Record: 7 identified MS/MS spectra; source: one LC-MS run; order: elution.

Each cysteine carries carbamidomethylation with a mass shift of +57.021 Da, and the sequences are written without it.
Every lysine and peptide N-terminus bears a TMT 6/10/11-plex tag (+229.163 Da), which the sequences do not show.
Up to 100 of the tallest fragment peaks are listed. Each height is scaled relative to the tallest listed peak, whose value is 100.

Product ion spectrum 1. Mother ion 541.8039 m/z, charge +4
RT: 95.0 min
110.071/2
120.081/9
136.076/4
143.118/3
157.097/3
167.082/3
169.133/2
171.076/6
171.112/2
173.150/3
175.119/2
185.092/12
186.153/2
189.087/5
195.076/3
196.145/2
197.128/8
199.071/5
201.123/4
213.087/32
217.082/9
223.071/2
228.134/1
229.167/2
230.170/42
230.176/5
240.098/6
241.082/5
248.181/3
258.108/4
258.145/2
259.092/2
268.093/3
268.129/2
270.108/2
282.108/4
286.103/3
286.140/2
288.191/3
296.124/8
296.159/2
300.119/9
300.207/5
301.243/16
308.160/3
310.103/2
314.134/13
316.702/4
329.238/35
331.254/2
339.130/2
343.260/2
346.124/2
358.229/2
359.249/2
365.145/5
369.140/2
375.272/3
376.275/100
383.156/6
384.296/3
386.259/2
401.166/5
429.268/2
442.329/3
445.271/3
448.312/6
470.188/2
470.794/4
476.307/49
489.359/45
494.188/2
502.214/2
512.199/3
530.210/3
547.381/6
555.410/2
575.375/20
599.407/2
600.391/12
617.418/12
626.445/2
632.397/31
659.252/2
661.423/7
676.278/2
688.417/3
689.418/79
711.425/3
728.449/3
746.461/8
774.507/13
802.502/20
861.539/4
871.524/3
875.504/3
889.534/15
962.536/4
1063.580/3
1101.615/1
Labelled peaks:
- y1, 376.28
- y2, 489.36
- y3, 617.42
- y4, 746.46
- y5, 875.50
- y6, 962.54
- y7, 1063.58
- b1, 329.24
- b2, 476.31
- b3, 575.38
- b4, 632.40
- b5, 689.42
- b6, 802.50
- b7, 889.53
- b9, 1101.62
- y1-17, 359.25
- y3-18, 599.41
- y3-17, 600.39
- y4-18, 728.45
- b7-18, 871.52
- a1, 301.24
- a2, 448.31
- a3, 547.38
- a5, 661.42
- a6, 774.51
- a7, 861.54
- int(GL-28), 143.12
- int(VG), 157.10
- int(SP-18), 167.08
- int(TS-18), 171.08
- int(GL), 171.11
- int(SP), 185.09
- int(TS), 189.09
- int(DT-18), 199.07
- int(LS), 201.12
- int(PD), 213.09
- int(DT), 217.08
- int(GGL), 228.13
- int(EQ-18), 240.10
- int(EE-18), 241.08
- int(EQ), 258.11
- int(GLS), 258.15
- int(EE), 259.09
- int(SPD-18), 282.11
- int(PDT-18), 296.12
- int(SPD), 300.12
- int(PDT), 314.13
- int(SEE), 346.12
- int(SPDT), 401.17
- int(PDTSE), 530.21
- int(PDTSEE), 659.25
- immonium F, 120.08
- tag ion, 230.17
Peptide call: VFVGGLSPDTSEEQIK, almost certain

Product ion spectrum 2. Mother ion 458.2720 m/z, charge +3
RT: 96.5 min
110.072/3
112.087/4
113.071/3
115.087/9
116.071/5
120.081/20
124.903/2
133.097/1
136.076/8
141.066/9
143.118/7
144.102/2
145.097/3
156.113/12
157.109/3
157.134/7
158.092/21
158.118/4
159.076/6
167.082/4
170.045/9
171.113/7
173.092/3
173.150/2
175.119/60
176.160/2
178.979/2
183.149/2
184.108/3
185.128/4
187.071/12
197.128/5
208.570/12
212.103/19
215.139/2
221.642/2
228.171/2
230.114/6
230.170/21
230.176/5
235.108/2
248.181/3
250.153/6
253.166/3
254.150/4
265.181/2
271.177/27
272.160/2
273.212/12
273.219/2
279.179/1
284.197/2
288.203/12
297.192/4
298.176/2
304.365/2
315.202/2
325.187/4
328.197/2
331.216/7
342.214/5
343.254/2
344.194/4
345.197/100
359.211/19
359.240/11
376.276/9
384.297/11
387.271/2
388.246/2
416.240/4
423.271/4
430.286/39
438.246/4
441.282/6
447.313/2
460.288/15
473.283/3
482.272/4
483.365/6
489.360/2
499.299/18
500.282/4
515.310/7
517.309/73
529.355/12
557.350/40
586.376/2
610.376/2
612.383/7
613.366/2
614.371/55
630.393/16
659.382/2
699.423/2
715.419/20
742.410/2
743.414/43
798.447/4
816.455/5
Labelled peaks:
- y1, 175.12
- y2, 288.20
- y3, 359.24
- y4, 460.29
- y5, 517.31
- y6, 630.39
- y8, 816.46
- b1, 345.20
- b3, 557.35
- b4, 614.37
- b5, 743.41
- y1-18, 157.11
- y1-17, 158.09
- y2-17, 271.18
- y3-17, 342.21
- y4-18^2+, 221.64
- y5-18, 499.30
- y5-17, 500.28
- y5-18^2+, 250.15
- y6-18, 612.38
- y6-17, 613.37
- y7-17, 742.41
- y8-18, 798.45
- a2, 430.29
- a3, 529.36
- a4, 586.38
- a5, 715.42
- int(GT-18), 141.07
- int(LG-28), 143.12
- int(TA-28), 145.10
- int(AL-28), 157.13
- int(GT), 159.08
- int(LG), 171.11
- int(TA), 173.09
- int(AL), 185.13
- int(GE), 187.07
- int(GTA-18), 212.10
- int(GTA), 230.11
- int(LGT-18), 254.15
- int(LGT), 272.16
- immonium R-17, 112.09
- tag ion, 230.17
Peptide call: DLVGELGTALR, almost certain

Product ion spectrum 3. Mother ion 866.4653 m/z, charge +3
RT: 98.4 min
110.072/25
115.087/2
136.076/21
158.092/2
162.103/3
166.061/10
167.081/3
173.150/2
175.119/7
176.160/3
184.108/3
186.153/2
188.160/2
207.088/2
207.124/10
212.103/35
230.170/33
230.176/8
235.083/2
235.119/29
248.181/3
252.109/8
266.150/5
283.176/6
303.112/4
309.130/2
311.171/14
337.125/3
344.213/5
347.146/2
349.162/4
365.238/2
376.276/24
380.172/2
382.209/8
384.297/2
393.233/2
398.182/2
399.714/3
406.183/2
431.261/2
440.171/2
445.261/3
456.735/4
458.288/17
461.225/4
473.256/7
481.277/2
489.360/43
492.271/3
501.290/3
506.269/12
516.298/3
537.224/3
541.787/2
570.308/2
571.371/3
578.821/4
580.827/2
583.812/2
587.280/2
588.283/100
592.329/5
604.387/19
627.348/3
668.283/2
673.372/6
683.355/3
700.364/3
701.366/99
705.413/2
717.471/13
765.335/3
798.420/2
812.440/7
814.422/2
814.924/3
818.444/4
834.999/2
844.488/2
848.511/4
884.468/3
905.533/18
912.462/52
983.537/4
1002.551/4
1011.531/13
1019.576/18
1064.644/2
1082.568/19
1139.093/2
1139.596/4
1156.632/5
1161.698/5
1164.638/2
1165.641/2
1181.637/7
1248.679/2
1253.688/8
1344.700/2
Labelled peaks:
- y1, 376.28
- y2, 489.36
- y3, 604.39
- y4, 717.47
- y5, 848.51
- y6, 905.53
- y7, 1019.58
- y8, 1156.63
- y8^2+, 578.82
- y9, 1253.69
- y9^2+, 627.35
- b1, 344.21
- b2, 473.26
- b3, 588.28
- b4, 701.37
- b5, 798.42
- b6, 912.46
- b7, 1011.53
- b8, 1082.57
- b9, 1181.64
- b10, 1344.70
- y7-17, 1002.55
- y7-18^2+, 501.29
- y8-17^2+, 570.31
- y10-17^2+, 700.36
- b4-18, 683.36
- a2, 445.26
- a4, 673.37
- a6, 884.47
- a7, 983.54
- int(PN-28), 184.11
- int(PH-28), 207.12
- int(PN), 212.10
- int(PH), 235.12
- int(HN), 252.11
- int(NGM), 303.11
- int(HNG), 309.13
- int(PNV), 311.17
- int(PHN), 349.16
- int(PNVA), 382.21
- int(YPH), 398.18
- int(PHNG), 406.18
- int(HNGM), 440.17
- int(PNVAV), 481.28
- int(PHNGM), 537.22
- immonium H, 110.07
- immonium Y, 136.08
- tag ion, 230.17
Peptide call: NEDIPNVAVYPHNGMIDLK, almost certain

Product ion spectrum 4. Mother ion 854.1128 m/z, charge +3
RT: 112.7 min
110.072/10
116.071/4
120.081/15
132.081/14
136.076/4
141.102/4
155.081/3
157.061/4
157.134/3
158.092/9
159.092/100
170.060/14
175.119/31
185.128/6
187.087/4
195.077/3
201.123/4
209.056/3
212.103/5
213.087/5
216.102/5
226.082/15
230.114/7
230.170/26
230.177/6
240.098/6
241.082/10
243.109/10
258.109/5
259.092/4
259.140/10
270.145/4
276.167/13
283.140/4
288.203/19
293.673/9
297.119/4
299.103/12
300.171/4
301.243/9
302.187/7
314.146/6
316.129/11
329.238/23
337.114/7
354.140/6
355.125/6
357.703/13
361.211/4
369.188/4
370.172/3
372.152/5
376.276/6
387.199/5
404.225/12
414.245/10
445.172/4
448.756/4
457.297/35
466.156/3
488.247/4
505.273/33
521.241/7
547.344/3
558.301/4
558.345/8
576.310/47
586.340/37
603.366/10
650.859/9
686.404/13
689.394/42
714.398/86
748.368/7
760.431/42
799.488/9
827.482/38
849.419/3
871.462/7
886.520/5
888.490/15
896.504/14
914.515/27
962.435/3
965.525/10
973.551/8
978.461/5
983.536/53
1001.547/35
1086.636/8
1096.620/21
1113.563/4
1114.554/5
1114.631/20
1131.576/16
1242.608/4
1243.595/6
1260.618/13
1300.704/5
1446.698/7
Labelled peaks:
- y1, 175.12
- y2, 276.17
- y3, 404.23
- y4, 505.27
- y5, 576.31
- y6, 689.39
- y7, 760.43
- y8, 888.49
- y10, 1131.58
- y11, 1260.62
- y12, 1446.70
- b1, 329.24
- b2, 457.30
- b3, 586.34
- b4, 714.40
- b5, 827.48
- b6, 914.52
- b7, 1001.55
- b8, 1114.63
- b9, 1300.70
- y1-17, 158.09
- y2-17, 259.14
- y3-17, 387.20
- y4-17, 488.25
- y5-18, 558.30
- y8-17, 871.46
- y10-18, 1113.56
- y10-17, 1114.55
- y11-18, 1242.61
- y11-17, 1243.60
- b6-18, 896.50
- b7-18, 983.54
- b8-18, 1096.62
- a1, 301.24
- a3, 558.35
- a4, 686.40
- a5, 799.49
- a6, 886.52
- a7, 973.55
- a8, 1086.64
- int(AL-28), 157.13
- int(AL), 185.13
- int(LS), 201.12
- int(TQ-18), 212.10
- int(TQ), 230.11
- int(QE-18), 240.10
- int(EE-18), 241.08
- int(NQ), 243.11
- int(QE), 258.11
- int(EE), 259.09
- int(LW), 300.17
- int(NQA), 314.15
- int(WE), 316.13
- int(ENQ-18), 354.14
- int(ENQ), 372.15
- int(WEE), 445.17
- immonium W, 159.09
- tag ion, 230.17
Peptide call: VQEQLSSLWEENQALATQTR, almost certain

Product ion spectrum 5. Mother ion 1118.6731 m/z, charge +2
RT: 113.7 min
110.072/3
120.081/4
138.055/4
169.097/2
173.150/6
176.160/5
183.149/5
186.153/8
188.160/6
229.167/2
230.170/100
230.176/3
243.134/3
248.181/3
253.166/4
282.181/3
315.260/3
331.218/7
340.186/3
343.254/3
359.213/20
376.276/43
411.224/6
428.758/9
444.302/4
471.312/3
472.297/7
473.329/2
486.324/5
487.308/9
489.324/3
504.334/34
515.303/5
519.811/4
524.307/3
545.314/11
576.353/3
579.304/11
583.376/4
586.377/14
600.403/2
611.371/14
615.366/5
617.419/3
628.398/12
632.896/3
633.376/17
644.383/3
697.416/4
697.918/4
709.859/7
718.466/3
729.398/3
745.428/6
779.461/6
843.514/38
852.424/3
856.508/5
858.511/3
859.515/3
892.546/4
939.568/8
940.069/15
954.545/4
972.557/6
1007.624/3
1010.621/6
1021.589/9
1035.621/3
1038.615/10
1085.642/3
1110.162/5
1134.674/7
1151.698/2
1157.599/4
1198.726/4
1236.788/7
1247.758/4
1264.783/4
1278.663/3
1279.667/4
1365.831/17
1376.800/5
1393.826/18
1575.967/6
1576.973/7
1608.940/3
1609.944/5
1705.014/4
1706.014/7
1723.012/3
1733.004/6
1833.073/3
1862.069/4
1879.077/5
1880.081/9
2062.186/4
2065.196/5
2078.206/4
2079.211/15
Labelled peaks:
- y1, 376.28
- y2, 504.33
- y3, 633.38
- y5, 843.51
- y6, 972.56
- y7, 1085.64
- y8, 1198.73
- y12, 1608.94
- y14^2+, 939.57
- b1, 359.21
- b2, 472.30
- b3, 628.40
- b7, 1038.62
- b7^2+, 519.81
- b8, 1151.70
- b8^2+, 576.35
- b9, 1264.78
- b9^2+, 632.90
- b10, 1393.83
- b10^2+, 697.42
- b13, 1733.00
- y2-18, 486.32
- y2-17, 487.31
- y3-18, 615.37
- y6-18, 954.55
- b3-17, 611.37
- b5-17, 779.46
- b6-17, 892.55
- b7-17, 1021.59
- b8-17, 1134.67
- b9-17, 1247.76
- b10-17, 1376.80
- a1, 331.22
- a2, 444.30
- a3, 600.40
- a7, 1010.62
- a9, 1236.79
- a10, 1365.83
- a13, 1705.01
- prec-17^2+, 1110.16
- int(PA), 169.10
- int(LE), 243.13
- int(PAL), 282.18
- int(LEP), 340.19
- int(PALE), 411.22
- int(PALEL), 524.31
- tag ion, 230.17
- b10^2+ iso1, 697.92
- y14^2+ iso1, 940.07
- y12 iso1, 1609.94
- a13 iso1, 1706.01
Peptide call: EIRPALELLEPIEQK, almost certain
Probable co-eluting peptide: RLLEDGEDFNLGDALDSSNSMQTIQK, 3+, precursor 1118.90. Ions: y3 617.42, y4 718.47, b5 856.51, b8 1157.60

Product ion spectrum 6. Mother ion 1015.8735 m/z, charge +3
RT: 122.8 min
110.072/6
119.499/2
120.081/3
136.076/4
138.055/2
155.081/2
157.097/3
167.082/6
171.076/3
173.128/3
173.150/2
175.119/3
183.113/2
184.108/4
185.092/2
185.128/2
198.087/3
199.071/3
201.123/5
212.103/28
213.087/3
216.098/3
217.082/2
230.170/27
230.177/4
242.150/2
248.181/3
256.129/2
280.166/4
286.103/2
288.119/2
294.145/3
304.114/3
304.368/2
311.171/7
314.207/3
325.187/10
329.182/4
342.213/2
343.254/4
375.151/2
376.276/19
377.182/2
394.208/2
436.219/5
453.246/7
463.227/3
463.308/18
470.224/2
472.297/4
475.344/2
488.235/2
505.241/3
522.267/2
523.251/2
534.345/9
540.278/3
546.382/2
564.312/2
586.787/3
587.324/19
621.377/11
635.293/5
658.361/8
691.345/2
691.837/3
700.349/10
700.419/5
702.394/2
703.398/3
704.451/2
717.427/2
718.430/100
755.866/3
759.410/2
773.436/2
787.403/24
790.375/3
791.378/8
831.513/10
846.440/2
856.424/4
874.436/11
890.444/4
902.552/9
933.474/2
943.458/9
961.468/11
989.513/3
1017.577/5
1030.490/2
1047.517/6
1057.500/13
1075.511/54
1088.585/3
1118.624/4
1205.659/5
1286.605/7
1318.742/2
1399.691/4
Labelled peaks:
- y1, 376.28
- y2, 463.31
- y3, 534.35
- y4, 621.38
- y5, 718.43
- y6, 831.51
- y7, 902.55
- y8, 1017.58
- y9, 1118.62
- y10, 1205.66
- y11, 1318.74
- b1, 343.25
- b2, 472.30
- b3, 587.32
- b4, 658.36
- b5, 787.40
- b6, 874.44
- b7, 961.47
- b8, 1075.51
- b10, 1286.61
- b11, 1399.69
- y5-18, 700.42
- b6-18, 856.42
- b7-18, 943.46
- b8-18, 1057.50
- a5, 759.41
- a6, 846.44
- a7, 933.47
- a8, 1047.52
- int(PS-28), 157.10
- int(PS-18), 167.08
- int(SL-28), 173.13
- int(SL-18), 183.11
- int(NP-28), 184.11
- int(PS), 185.09
- int(AL), 185.13
- int(QS-18), 198.09
- int(ES-18), 199.07
- int(SL), 201.12
- int(NP), 212.10
- int(QS), 216.10
- int(ES), 217.08
- int(LQ), 242.15
- int(PSA), 256.13
- int(ESS-18), 286.10
- int(AES), 288.12
- int(ESS), 304.11
- int(LQS-18), 311.17
- int(SLL), 314.21
- int(PNL), 325.19
- int(LQS), 329.18
- int(AESS), 375.15
- int(PNLQ), 453.25
- int(PNLQS), 540.28
- tag ion, 230.17
Peptide call: LEDAESSNPNLQSLLSTDALPSASK, almost certain

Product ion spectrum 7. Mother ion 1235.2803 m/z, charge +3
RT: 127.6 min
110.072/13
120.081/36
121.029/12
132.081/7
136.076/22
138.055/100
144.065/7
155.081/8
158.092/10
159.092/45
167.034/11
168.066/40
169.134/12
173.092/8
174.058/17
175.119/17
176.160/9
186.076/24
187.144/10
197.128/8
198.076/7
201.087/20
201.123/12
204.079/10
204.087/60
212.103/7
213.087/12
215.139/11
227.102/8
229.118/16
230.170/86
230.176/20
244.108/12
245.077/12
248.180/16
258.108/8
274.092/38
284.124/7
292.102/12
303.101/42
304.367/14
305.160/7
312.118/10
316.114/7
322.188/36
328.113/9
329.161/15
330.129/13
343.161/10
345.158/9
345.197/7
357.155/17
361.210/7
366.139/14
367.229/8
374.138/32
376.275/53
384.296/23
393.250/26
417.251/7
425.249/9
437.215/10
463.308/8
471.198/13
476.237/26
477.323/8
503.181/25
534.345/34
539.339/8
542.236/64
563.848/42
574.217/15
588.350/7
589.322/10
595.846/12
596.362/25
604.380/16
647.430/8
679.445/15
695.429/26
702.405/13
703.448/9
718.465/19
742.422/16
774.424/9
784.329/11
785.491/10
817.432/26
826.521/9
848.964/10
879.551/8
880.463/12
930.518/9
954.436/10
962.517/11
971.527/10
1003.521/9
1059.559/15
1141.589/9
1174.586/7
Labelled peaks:
- y1, 175.12
- y2, 322.19
- y3, 437.22
- y6, 784.33
- y8, 954.44
- b3^2+, 425.25
- b6^2+, 595.85
- b9^2+, 774.42
- b13^2+, 1003.52
- y1-17, 158.09
- y2-17, 305.16
- b3-64, 785.49
- b11-18^2+, 880.46
- immonium F, 120.08
- tag ion, 230.17
Peptide call: KM(+15.99)DLIDLEDETIDAEVMNSLAVTMDDFR, highly likely

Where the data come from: The origin of the sample is Homo sapiens. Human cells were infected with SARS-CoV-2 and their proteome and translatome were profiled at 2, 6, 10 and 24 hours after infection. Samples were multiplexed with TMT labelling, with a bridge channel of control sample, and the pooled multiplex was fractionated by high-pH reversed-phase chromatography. Enzyme used for proteolysis: trypsin. The measurements used Q Exactive HF as the mass spectrometer and HCD for fragmentation.